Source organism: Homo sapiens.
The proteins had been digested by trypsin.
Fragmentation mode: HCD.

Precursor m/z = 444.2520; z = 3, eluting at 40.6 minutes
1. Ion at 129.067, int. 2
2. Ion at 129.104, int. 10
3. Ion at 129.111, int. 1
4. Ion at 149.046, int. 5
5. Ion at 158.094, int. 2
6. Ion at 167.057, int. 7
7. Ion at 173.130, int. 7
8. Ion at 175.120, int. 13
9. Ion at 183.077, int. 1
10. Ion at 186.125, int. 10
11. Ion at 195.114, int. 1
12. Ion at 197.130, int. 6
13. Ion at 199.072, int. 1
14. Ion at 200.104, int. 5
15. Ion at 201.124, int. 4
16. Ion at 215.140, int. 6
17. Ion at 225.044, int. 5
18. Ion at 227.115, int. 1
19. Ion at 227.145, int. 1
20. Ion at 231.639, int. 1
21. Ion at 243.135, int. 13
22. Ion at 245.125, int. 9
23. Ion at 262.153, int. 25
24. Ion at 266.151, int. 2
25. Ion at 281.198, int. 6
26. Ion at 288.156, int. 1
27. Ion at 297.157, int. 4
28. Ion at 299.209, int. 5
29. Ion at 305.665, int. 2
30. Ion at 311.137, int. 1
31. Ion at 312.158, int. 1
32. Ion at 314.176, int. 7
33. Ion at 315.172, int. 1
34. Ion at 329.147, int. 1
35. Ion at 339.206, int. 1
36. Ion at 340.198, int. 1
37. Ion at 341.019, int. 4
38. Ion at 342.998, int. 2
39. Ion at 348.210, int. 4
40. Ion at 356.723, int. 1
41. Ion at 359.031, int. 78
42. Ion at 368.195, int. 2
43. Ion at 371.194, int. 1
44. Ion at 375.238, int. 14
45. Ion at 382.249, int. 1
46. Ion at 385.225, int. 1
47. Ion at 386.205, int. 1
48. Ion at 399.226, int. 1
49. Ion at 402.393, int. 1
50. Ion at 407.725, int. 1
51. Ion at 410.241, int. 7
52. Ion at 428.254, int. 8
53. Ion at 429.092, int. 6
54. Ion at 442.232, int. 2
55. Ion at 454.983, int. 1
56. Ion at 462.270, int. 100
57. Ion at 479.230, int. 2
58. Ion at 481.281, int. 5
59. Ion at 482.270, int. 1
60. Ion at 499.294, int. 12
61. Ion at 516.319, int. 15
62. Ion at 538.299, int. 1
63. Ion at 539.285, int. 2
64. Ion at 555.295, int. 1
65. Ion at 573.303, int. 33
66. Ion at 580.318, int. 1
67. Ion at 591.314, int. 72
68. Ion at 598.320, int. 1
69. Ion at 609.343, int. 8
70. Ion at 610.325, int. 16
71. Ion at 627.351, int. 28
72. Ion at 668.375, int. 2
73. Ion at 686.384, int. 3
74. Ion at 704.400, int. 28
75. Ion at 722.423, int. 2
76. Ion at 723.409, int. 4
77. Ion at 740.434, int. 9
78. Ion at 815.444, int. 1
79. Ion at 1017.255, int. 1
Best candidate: GKLEAQIESLSR
Estimated confidence: 0.99
Could also be: nothing close
Modifications: none; Elemental formula: C56H99N17O20; Theoretical neutral mass: 1329.7252 Da; Matched intensity: 72%; From protein: Leucine-rich repeat and coiled-coil domain-containing protein 1 (LRRCC1, Q9C099); Organism: Homo sapiens; Observed mass: 1329.734 Da
Fragment annotation: 158.094 [y1-NH3] | 173.130 [int. SL-CO] | 175.120 [y1] | 186.125 [b2] | 200.104 [int. AQ] | 201.124 [int. SL] | 215.140 [int. LE-CO] | 231.639 [y4++] | 243.135 [int. LE] | 245.125 [y2-NH3] | 262.153 [y2] | 281.198 [b3-H2O] | 288.156 [int. SLS] | 299.209 [b3] | 305.665 [b6-NH3++] | 311.137 [int. EAQ-H2O] | 314.176 [b6++] | 329.147 [int. EAQ] | 371.194 [int. QIE] | 375.238 [y3] | 407.725 [y7-H2O++] | 410.241 [b4-H2O] | 428.254 [b4] | 442.232 [int. LEAQ] | 462.270 [y4] | 481.281 [b5-H2O] | 482.270 [b5-NH3] | 499.294 [b5] | 573.303 [y5-H2O] | 591.314 [y5] | 609.343 [b6-H2O] | 610.325 [b6-NH3] | 627.351 [b6] | 686.384 [y6-H2O] | 704.400 [y6] | 722.423 [b7-H2O] | 723.409 [b7-NH3] | 740.434 [b7]